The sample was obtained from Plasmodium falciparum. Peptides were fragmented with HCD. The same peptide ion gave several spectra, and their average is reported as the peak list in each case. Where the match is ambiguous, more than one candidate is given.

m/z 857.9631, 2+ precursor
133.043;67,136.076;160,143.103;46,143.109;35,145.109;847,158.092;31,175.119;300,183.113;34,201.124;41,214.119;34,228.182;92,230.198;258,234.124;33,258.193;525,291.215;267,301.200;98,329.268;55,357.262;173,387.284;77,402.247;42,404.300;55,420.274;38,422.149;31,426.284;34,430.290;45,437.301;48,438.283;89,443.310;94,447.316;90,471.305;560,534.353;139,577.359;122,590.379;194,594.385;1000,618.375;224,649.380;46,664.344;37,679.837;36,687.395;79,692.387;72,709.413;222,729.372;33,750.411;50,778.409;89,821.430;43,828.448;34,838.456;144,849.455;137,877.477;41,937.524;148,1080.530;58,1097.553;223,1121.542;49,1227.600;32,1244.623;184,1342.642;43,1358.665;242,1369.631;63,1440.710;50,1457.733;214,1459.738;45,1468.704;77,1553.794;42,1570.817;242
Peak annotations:
175.119 → y1 +R
447.316 → y2 +K(+144.10)
594.385 → y3 +F
709.413 → y4 +D
838.456 → y5 +E
937.524 → y6 +V
1097.553 → y7 +C(+57.02)
1244.623 → y8 +F
1358.665 → y9 +N
679.837 → y9(2+)
1457.733 → y10 +V
729.372 → y10(2+)
258.193 → b1 +(+144.10)-L
357.262 → b2 +V
471.305 → b3 +N
618.375 → b4 +F
778.409 → b5 +C(+57.02)
877.477 → b6 +V
1121.542 → b8 +ED
158.092 → y1-NH3
430.290 → y2-NH3
577.359 → y3-NH3
692.387 → y4-NH3
821.430 → y5-NH3
1080.530 → y7-NH3
1227.600 → y8-NH3
1440.710 → y10-NH3
230.198 → a1
329.268 → a2
443.310 → a3
590.379 → a4
750.411 → a5
849.455 → prec-NH3(2+)
214.119 → int VN
420.274 → int FK(+144.10)
422.149 → int NFC(+57.02)
664.344 → int EDFK(+144.10)
133.043 → imm. C(cam)
145.109 → whole tag
Leading candidate: (+144.10)-LVNFC(+57.02)VEDFK(+144.10)R
Confidence: 0.99
Other candidates: nothing close
PTMs: an iTRAQ 4-plex tag on the N-terminus, carbamidomethylation on C5 and an iTRAQ 4-plex tag on K10; Molecular formula: C72[13C]6H123N19[15N]2O20S; Backbone bonds with an ion: 10 of 10; Order not fixed by the main ion series: none